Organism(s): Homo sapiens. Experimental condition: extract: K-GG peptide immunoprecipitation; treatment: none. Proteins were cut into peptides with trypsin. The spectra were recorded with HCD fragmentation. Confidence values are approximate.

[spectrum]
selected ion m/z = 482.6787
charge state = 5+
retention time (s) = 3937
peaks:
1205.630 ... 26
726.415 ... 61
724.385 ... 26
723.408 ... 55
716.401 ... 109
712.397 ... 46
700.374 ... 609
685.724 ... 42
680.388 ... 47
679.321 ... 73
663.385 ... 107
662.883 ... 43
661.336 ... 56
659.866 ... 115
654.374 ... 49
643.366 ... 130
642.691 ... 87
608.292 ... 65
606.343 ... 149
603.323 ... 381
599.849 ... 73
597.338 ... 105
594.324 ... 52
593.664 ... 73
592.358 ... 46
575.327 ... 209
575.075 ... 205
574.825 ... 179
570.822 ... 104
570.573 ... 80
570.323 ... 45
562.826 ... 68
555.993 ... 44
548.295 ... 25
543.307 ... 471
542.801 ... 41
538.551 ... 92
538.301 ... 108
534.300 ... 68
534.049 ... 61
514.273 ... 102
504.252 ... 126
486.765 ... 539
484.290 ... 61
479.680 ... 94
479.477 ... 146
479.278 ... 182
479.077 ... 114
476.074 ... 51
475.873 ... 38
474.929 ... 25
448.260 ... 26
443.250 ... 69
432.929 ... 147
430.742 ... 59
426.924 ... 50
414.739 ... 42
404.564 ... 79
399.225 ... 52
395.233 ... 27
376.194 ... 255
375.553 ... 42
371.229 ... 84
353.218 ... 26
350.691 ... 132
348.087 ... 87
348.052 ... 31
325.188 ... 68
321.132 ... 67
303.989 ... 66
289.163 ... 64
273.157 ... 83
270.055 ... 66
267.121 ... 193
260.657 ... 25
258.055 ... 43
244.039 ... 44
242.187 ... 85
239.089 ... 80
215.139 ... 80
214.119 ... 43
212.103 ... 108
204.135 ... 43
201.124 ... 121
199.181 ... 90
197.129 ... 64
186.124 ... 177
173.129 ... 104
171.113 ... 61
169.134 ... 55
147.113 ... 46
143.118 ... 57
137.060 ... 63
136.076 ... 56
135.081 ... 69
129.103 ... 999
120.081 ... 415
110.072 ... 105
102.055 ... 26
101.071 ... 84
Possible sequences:
1. LKEIFDKIHSLLSGKPVQSGGR [99%]
Theoretical neutral mass: 2408.3540 Da; Intensity explained: 54%; Backbone bonds with an ion: 16 of 21; Observed mass: 2408.357 Da; Order not fixed by the main ion series: L1-K2, D6-I8, G20-R22
Peak assignments:
- 289.163: y3
- 376.194: y4
- 504.252: y5
- 603.323: y6
- 700.374: y7
- 350.691: y7(2+)
- 414.739: y8(2+)
- 443.250: y9(2+)
- 486.765: y10(2+)
- 543.307: y11(2+)
- 599.849: y12(2+)
- 643.366: y13(2+)
- 474.929: y14(3+)
- 593.664: y17(3+)
- 642.691: y18(3+)
- 680.388: y19(3+)
- 723.408: y20(3+)
- 242.187: b2
- 371.229: b3
- 562.826: b9(2+)
- 375.553: b9(3+)
- 606.343: b10(2+)
- 404.564: b10(3+)
- 662.883: b11(2+)
- 534.300: y11-18(2+)
- 353.218: b3-18
- 597.338: b10-18(2+)
- 654.374: b11-17(2+)
- 479.077: p-18(5+)
- 479.278: p-17(5+)
- 169.134: int. PV-28
- 173.129: int. SL-28
- 186.124: int. GK
- 197.129: int. PV
- 201.124: int. SL
- 273.157: int. SGK
- 325.188: int. PVQ
- 101.071: Imm-Q
- 102.055: Imm-E
- 110.072: Imm-H
- 120.081: Imm-F
- 479.477: p-17(5+)+i
- 479.680: p-17(5+)+2i